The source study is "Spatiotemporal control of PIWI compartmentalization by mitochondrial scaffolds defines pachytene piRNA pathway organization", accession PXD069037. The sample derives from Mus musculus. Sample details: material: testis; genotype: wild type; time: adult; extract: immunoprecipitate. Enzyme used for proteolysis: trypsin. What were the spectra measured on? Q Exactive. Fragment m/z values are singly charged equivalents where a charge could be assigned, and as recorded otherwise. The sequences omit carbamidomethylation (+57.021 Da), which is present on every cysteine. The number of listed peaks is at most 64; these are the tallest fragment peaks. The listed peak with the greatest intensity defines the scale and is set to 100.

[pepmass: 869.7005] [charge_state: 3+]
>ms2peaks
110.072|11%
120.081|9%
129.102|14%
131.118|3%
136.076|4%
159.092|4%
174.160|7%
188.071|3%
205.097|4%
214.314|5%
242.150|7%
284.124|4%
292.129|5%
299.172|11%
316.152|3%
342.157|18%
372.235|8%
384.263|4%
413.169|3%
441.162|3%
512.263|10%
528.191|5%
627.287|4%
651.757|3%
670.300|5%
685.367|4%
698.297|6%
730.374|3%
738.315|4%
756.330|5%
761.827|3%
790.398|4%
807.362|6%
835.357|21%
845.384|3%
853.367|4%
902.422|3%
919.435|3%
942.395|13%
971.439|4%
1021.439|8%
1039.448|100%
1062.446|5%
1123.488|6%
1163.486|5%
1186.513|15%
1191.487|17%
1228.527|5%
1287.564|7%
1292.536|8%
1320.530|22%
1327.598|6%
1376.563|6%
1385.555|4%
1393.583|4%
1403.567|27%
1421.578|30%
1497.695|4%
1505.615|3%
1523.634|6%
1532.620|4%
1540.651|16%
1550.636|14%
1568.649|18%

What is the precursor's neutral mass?
Result 2606.080 Da; calc: (m/z − 1.00728) × 3.

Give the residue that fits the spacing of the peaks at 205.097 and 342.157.
Gap 137.060: histidine (H), residue mass 137.059.

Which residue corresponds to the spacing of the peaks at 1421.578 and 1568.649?
The interval measures 147.071 and matches phenylalanine (F), residue mass 147.068.

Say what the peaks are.
- y9, 1039.448
- b12, 1421.578
- b12-H2O, 1403.567
- b11, 1320.530
- y2, 342.157
- b13, 1568.649
- b10, 1191.487
- a13, 1540.651
- y10, 1186.513
- b13-H2O, 1550.636
- y8, 942.395
- H immonium, 110.072
- y4, 512.263
- F immonium, 120.081
- y9-H2O, 1021.439
- a11, 1292.536
- b3, 372.235
- y11, 1287.564
- b9, 1062.446
- a10, 1163.486
- y6, 756.330
- internal PGEED, 528.191
- y1, 205.097
- b6, 685.367
- y6-H2O, 738.315
- y5, 627.287
- a12, 1393.583
- W immonium, 159.092
- internal PGE, 284.124
- internal PGEE, 413.169
- b8, 902.422

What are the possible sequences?
SKRPSECGCEETFPGEEDGLHW
ID confidence: 99%
Close rivals: n/a